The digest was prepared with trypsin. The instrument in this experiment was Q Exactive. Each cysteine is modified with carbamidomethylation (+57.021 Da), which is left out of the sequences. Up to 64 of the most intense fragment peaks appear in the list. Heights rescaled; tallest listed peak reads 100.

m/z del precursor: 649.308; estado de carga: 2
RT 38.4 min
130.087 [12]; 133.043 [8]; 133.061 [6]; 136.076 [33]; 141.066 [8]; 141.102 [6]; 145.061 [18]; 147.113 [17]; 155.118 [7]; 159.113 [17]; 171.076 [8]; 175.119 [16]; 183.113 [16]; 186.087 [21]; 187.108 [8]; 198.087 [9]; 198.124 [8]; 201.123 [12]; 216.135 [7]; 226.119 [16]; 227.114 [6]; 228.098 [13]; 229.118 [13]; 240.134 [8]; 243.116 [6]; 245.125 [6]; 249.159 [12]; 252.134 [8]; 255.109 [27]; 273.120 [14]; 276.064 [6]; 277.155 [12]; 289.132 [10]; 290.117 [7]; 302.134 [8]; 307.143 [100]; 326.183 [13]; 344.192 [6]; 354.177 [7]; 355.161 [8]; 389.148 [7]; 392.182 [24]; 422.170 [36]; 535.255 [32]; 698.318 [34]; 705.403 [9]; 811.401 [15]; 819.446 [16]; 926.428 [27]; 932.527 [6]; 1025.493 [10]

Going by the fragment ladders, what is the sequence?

Neutral mass 1296.601 Da (precursor m/z 649.308, 2+).

The y ladder begins at 19.018 (water plus a proton) and is read from the C-terminus:
y1 147.113: +128.095 = K
y2 307.143: +160.030 = C(+57.02)
y3 422.170: +115.027 = D
y4 535.255: +113.085 = L/I
y5 698.318: +163.063 = Y
y6 811.401: +113.083 = L/I
y7 926.428: +115.027 = D
y8 1025.493: +99.065 = V
Interval from the last y ion to the full peptide (MH+): 272.12 = an unresolved gap

Starting from a proton (1.007), the b series reads from the N-terminus:
b? 186.087: +185.080 = maybe A + N, or G + Q; order not shown
b? 273.120: +87.033 = S

Putting the steps together: [185.080 Da]SVDLYLDCK. This is not a full sequence. L is written for L/I.

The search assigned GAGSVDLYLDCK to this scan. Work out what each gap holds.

185.080 Da is GAG, whose residues add up to 185.080.
The whole peptide comes to 1296.602 Da, against 1296.601 measured.

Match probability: 99%
Fragment annotation:
307.143 y2
422.170 y3
698.318 y5
136.076 imm Y
535.255 y4
926.428 y7
255.109 b4-H2O
392.182 int(DLY)
186.087 b3
145.061 int(GS)
147.113 y1
159.113 int(SV-CO)
811.401 y6
273.120 b4
229.118 int(DL)
277.155 int(LY)
201.123 int(DL-CO)
130.087 y1-NH3
249.159 int(LY-CO)
289.132 y2-H2O
1025.493 y8
302.134 int(SVD)
187.108 int(SV)
133.043 imm C(cam)
354.177 b5-H2O
389.148 int(LDC)
290.117 y2-NH3
245.125 a4
276.064 int(DC)